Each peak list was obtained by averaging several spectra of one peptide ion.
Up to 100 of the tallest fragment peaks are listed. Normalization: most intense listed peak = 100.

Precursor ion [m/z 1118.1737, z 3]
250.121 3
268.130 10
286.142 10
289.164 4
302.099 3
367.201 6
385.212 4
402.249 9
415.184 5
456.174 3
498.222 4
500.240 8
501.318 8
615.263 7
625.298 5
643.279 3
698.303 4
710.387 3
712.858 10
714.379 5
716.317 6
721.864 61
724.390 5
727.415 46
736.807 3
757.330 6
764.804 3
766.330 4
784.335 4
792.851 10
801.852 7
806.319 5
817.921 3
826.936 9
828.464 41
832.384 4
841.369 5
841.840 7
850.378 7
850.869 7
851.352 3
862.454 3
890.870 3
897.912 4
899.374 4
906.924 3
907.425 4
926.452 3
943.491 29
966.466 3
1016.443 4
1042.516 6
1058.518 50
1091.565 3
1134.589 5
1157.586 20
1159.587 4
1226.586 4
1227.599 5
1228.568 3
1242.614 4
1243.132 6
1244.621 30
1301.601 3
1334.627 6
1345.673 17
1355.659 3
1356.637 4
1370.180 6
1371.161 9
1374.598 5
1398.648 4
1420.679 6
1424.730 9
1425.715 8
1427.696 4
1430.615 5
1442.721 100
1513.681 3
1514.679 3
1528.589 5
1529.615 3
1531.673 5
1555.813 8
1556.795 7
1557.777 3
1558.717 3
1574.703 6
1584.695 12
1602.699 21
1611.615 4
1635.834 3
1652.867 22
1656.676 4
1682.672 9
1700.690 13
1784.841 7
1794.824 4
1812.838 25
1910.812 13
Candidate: LDGETAS[Phospho]DSESRAETAPLPTSVDDTPEVLNR (high); or LDGETASDS[Phospho]ESRAETAPLPTSVDDTPEVLNR (very low)
Same sequence; the site is what is uncertain.
Calculated monoisotopic mass: 3351.4991 Da | Intensity explained: 78% | Bonds covered: 19 of 30 | Residues the ladder does not order: L1-G3, T5-D8, S9-E10, S11-E14, P26-E27, N30-R31
Peaks accounted for, taking the likeliest candidate: y2 at 289.164; y3 at 402.249; y4 at 501.318; y6 at 727.415; y7 at 828.464; y8 at 943.491; y9 at 1058.518; y10 at 1157.586; y11 at 1244.621; y12 at 1345.673; y13 at 1442.721; y13^2 at 721.864; y14 at 1555.813; y15 at 1652.867; y15^2 at 826.936; y16^2 at 862.454; y21^2 at 1134.589; y23^2 at 1242.614; b3 at 286.142; b4 at 415.184; b14 at 1528.589; b14^2 at 764.804; b16 at 1700.690; b17^2 at 899.374; b18 at 1910.812; y6-NH3 at 710.387; y11-NH3 at 1227.599; y13-H2O^2 at 712.858; y15-NH3 at 1635.834; y15-H2O^2 at 817.921; y26-H3PO4^2 at 1370.180; y27-H3PO4^2 at 1420.679; b3-H2O at 268.130; b5-H2O at 498.222; b14-H3PO4 at 1430.615; b15-H3PO4 at 1531.673; b15-H2O at 1611.615; b15-H3PO4^2 at 766.330; b15-H2O^2 at 806.319; b16-H3PO4 at 1602.699; b16-H2O at 1682.672; b16-H3PO4^2 at 801.852; b16-H2O^2 at 841.840; b17-H3PO4^2 at 850.378; b18-H3PO4 at 1812.838; b18-H3PO4^2 at 906.924; int. DGE at 302.099; int. PTSV at 385.212; int. PTSVD at 500.240; int. PTSVDD at 615.263; b17-H3PO4^2 iso1 at 850.869; b18-H3PO4^2 iso1 at 907.425; y23^2 iso1 at 1243.132; b14 iso1 at 1529.615; y14 iso1 at 1556.795; y14 iso2 at 1557.777

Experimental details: Organism of origin: Mus musculus. Fragmentation type: HCD.